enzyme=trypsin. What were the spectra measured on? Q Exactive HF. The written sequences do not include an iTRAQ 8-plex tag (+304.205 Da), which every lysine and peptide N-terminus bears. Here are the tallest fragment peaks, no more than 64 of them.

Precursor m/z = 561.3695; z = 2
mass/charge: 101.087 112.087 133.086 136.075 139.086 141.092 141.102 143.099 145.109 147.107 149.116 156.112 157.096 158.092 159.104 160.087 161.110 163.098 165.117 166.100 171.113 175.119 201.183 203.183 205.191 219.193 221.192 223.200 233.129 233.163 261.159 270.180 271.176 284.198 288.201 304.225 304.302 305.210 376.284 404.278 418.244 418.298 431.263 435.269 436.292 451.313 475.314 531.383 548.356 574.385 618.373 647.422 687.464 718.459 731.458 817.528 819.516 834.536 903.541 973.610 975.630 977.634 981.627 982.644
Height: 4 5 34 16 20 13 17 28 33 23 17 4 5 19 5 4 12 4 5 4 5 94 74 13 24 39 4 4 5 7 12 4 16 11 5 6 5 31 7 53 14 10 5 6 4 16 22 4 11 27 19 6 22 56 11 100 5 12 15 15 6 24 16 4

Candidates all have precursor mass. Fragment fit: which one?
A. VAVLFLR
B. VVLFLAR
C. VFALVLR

A; VAVLFLR. How many b and y ions does each candidate match? 11 for A, 3 for B and 5 for C.

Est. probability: 99%
Ions assigned: 175.119 = y1 +R | 288.201 = y2 +L | 435.269 = y3 +F | 548.356 = y4 +L | 647.422 = y5 +V | 718.459 = y6 +A | 404.278 = b1 +V | 475.314 = b2 +A | 574.385 = b3 +V | 687.464 = b4 +L | 834.536 = b5 +F | 158.092 = y1-NH3 | 271.176 = y2-NH3 | 418.244 = y3-NH3 | 376.284 = a1 | 284.198 = internal AVL | 431.263 = internal AVLF | 112.087 = imm R-NH3 | 305.210 = whole tag